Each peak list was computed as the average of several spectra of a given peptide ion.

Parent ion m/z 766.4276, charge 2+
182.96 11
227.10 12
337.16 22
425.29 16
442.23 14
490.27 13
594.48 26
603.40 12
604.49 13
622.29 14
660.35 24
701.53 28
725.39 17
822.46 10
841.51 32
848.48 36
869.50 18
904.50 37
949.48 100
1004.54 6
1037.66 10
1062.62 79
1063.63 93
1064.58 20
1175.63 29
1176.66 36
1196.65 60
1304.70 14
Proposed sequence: INELLTSTGLAPFR
Match probability: 99%
Molecular formula: C69H114N18O21; Calculated mass: 1530.8406 Da; Share of listed intensity explained: 40%; From protein: Ribosome-associated ATPase (rbbA, P37624); Residues: 128-141; Residues the ladder does not order: I1-N2, S7-T8, A11-R14
Matched peaks: a4 = 442.23, y4 = 490.27, y5 = 603.40, y6 = 660.35, y8 = 848.48, y9 = 949.48, y10 = 1062.62, y11 = 1175.63, y12 = 1304.70

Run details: The sample was obtained from Escherichia coli. The method of fragmentation was HCD. The fragment scans are low resolution (about ±0.5 m/z).